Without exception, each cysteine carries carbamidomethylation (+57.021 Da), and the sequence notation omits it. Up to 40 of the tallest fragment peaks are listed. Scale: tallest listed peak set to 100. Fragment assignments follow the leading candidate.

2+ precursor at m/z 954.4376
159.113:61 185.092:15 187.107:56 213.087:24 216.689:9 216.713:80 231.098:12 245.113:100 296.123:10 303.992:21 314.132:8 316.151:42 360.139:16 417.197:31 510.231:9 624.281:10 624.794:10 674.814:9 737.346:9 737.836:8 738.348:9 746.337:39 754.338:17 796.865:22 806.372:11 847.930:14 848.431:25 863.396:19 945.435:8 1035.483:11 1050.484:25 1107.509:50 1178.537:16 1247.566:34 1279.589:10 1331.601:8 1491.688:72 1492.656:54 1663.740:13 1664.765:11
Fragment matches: 245.113 [y2], 1491.688 [y15], 159.113 [a2], 187.107 [b2], 1107.509 [y11], 316.151 [b3], 746.337 [y15^2], 417.197 [b4], 1050.484 [y10], 213.087 [internal-PD], 796.865 [y16^2], 754.338 [y7], 360.139 [y3], 1178.537 [y12], 185.092 [internal-PD-28], 1663.740 [b17], 231.098 [internal-ET], 296.123 [internal-TPD-18], 1279.589 [y13], 674.814 [b14^2], 737.346 [y15-18^2], 1331.601 [b14-17], 314.132 [internal-TPD], 945.435 [precursor-18^2], 737.836 [y15-17^2]
Best candidate: SVETPDTAGPAQGHLSDPE - very strong
Modifications: none
Chemical formula: C79H122N22O33
Matched intensity: 68%
Bond coverage: 11 of 18
Residues the ladder does not order: S1-V2, P5-D6, P10-Q12, G13-H14, L15-S16, P18-E19

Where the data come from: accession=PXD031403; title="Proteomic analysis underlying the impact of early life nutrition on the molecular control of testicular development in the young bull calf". The sample originates from Bos taurus. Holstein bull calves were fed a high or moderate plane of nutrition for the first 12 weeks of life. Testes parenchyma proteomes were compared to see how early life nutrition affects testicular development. Sample details: material: testes parenchyma. Peptides were produced with trypsin as the protease. The mass spectrometer used was Q Exactive, with HCD as the fragmentation method.